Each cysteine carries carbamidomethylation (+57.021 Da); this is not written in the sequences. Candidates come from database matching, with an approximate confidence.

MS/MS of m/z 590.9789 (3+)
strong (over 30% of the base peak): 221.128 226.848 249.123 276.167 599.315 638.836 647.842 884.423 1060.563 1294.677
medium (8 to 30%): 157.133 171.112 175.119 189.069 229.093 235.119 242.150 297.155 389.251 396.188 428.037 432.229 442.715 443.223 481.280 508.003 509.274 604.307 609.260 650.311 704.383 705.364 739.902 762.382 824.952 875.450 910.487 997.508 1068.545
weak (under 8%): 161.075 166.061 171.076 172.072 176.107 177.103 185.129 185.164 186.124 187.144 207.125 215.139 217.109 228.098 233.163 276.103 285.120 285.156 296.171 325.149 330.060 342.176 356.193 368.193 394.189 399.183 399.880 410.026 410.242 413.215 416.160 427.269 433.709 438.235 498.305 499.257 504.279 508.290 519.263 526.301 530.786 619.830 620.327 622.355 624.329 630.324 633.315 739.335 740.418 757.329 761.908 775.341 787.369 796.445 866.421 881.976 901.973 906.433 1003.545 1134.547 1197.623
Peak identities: 175.12 [y1 +R] | 276.17 [y2 +T] | 650.31 [y6] | 787.37 [y7 +H] | 394.19 [y7^2+] | 884.42 [y8 +P] | 442.72 [y8^2+] | 997.51 [y9 +I] | 499.26 [y9^2+] | 1068.55 [y10 +A] | 619.83 [y12^2+ +GI] | 705.36 [y14^2+ +GN] | 761.91 [y15^2+ +L] | 249.12 [b2 +TF] | 433.71 [y8-18^2+] | 221.13 [a2] | 229.09 [int(GNG)] | 242.15 [int(GIA)] | 285.16 [int(LGN)] | 342.18 [int(LGNG)] | 356.19 [int(NGIA)] | 609.26 [int(PHGTTD)] | 620.33 [y12^2+ isotope]
Peptide: TFLGNGIAIPHGTTDTR
Confidence in the match: confident, 99%
Mods: none
Theoretical neutral mass: 1769.9060 Da
Share of listed intensity explained: 35%
Backbone bonds with an ion: 10 of 16
Source protein: Multiphosphoryl transfer protein (fruB, P69812)
Precursor neutral mass: 1769.915 Da
Cleavage: one end was not made by the enzyme
Residues whose order the peaks leave open: T1-F2, G4-N5, G6-I7, G12-D15

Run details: Organism: Escherichia coli. The sample: material: cells. Enzyme used for proteolysis: trypsin. Peptide fragmentation: HCD.